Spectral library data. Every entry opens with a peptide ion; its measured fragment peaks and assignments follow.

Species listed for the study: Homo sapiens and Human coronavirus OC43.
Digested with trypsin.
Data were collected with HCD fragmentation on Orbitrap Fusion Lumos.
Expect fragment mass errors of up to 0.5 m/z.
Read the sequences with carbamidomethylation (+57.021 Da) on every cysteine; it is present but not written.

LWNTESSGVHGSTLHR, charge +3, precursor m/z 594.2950
147.1	16	?
175.1	12	y1
187.1	8	?
195.1	10	?
216.2	18	?
217.1	11	?
226.2	8	?
233.1	11	?
234.2	7	?
235.2	11	?
242.2	7	?
244.1	18	?
245.1	6	?
258.2	6	?
259.1	13	?
261.1	19	?
263.2	8	?
272.2	19	a2
276.1	9	?
281.1	6	?
300.2	18	b2
301.1	6	?
311.2	7	?
344.1	11	?
345.1	6	?
404.2	7	y7 2+
406.2	24	?
408.2	9	y3-NH3
425.2	7	y3
438.2	6	b8 2+
450.2	6	?
456.7	6	?
488.6	11	?
491.2	13	?
505.9	6	?
507.1	8	?
519.1	9	?
521.1	8	?
522.0	23	?
526.1	12	y10 2+ or y4
528.8	6	?
530.1	6	?
537.2	24	?
539.2	10	?
544.1	6	?
544.9	9	?
551.1	11	?
553.3	45	?
553.9	24	?
554.6	8	?
562.3	11	?
567.1	7	?
568.6	8	?
569.3	21	y11 2+
570.1	14	?
576.4	18	?
577.4	8	?
585.4	100	?
587.1	6	?
588.8	8	?
634.0	37	y12 2+
652.2	31	?
653.2	9	?
670.2	17	?
671.2	7	?
684.1	10	?
684.9	24	?
698.3	6	?
704.2	6	?
716.3	8	?
732.8	32	?
741.6	62	y14 2+
753.3	9	?
760.3	11	?
762.1	8	?
765.3	18	?
803.7	7	?
807.4	21	y7
808.3	6	y7 13C
809.2	6	?
813.1	9	?
817.5	9	?
826.4	6	?
834.3	10	y15 2+
835.1	7	?
848.3	8	?
909.1	6	?
909.8	6	?
912.3	11	?
925.2	15	?
926.1	7	?
927.3	9	?
930.3	8	?
943.3	7	?
944.4	19	?
945.4	7	?
946.3	15	?
1024.3	8	?
1040.4	15	?
1050.5	8	y10
ID confidence: high

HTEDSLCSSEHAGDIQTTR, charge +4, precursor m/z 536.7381
157.1	5	?
159.0	4	?
175.1	4	y1
185.0	3	?
215.1	5	?
225.1	6	?
226.1	24	?
242.2	12	b4 2+
243.2	100	?
244.1	9	?
258.1	3	?
276.2	5	y2
286.2	5	?
295.1	7	?
310.1	4	?
311.3	6	?
338.2	3	?
339.1	11	?
349.6	3	?
356.2	66	?
357.1	9	?
359.0	5	?
377.2	5	y3
390.2	3	?
406.3	3	?
415.1	5	?
415.9	3	?
423.5	3	?
433.2	3	?
434.9	4	?
443.9	8	?
450.8	3	?
461.1	3	?
471.6	9	b13 3+
472.7	4	?
474.2	3	?
476.1	3	?
480.2	3	?
480.9	4	?
483.1	3	b4
484.7	9	?
487.8	8	?
497.8	3	?
500.0	8	?
502.2	7	?
503.1	16	?
504.1	4	?
505.1	8	?
506.7	5	?
515.6	3	?
518.6	5	?
519.3	6	?
520.2	6	?
521.9	7	?
528.0	38	?
552.2	7	?
570.2	12	b5
571.3	5	b5 13C
588.2	4	?
590.2	5	?
598.4	4	?
618.3	4	y5
629.4	4	?
632.3	4	?
642.3	3	?
646.4	3	?
650.1	11	?
651.3	13	y12 2+
659.3	5	?
665.2	3	?
677.3	3	?
683.2	5	?
693.2	4	?
698.1	4	?
701.3	4	?
703.3	5	?
716.4	14	y6-NH3
717.4	4	y6-NH3 13C
718.3	6	?
722.7	6	?
731.6	18	y13 2+
763.4	8	?
764.2	5	?
769.3	3	?
785.3	3	?
788.3	3	?
789.2	3	?
790.3	5	y7
829.2	6	?
831.2	3	?
832.4	24	?
844.4	4	?
847.3	5	?
861.3	4	?
886.3	3	?
889.2	4	?
889.8	4	?
943.5	5	?
959.5	5	?
960.5	5	?
ID confidence: high

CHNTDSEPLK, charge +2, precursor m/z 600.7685
129.0	9	y1-H2O
129.9	4	?
147.1	13	y1
173.1	2	?
175.1	5	?
183.2	5	?
204.1	2	?
207.2	2	?
211.2	3	?
216.1	3	?
217.1	3	?
226.1	2	?
228.2	7	?
252.3	2	?
253.1	4	?
255.1	4	?
257.3	3	?
260.0	4	?
270.2	2	?
271.1	2	?
272.2	100	?
273.0	4	?
275.1	7	?
281.0	3	?
293.1	2	?
298.2	18	b2
298.9	2	?
310.9	2	?
327.2	3	?
331.2	7	?
343.5	2	?
354.9	2	?
357.2	17	y3
358.2	2	y3 13C
374.1	6	?
399.3	2	?
405.6	3	?
410.2	2	?
412.1	4	b3
413.4	2	?
415.4	3	?
427.2	3	?
428.4	14	?
455.2	2	?
472.1	2	?
481.8	2	?
485.5	2	?
497.1	2	?
500.6	3	?
501.2	3	?
502.4	2	?
503.3	2	?
520.7	9	y9 2+
521.4	2	?
523.5	2	?
527.8	2	?
530.0	2	?
536.6	7	?
537.9	3	?
543.1	2	?
551.7	2	?
553.0	2	?
557.2	3	?
558.1	2	?
565.2	2	?
573.3	4	y5
576.8	3	?
577.5	2	?
583.0	10	?
584.0	8	?
591.5	10	prec-H2O 2+
592.2	21	?
594.4	2	?
595.2	3	?
628.2	6	b5
657.0	3	?
670.2	2	?
686.3	3	?
687.1	3	?
755.3	7	?
758.2	2	?
773.4	7	?
774.2	2	?
789.2	2	?
790.2	3	?
808.7	2	?
814.3	3	?
815.4	3	?
826.0	2	?
827.0	3	?
844.3	10	b7
859.1	2	?
886.3	2	?
903.3	14	y8
904.3	3	y8 13C
905.3	2	?
929.1	2	?
941.3	2	b8
969.3	2	?
970.2	2	?
ID confidence: high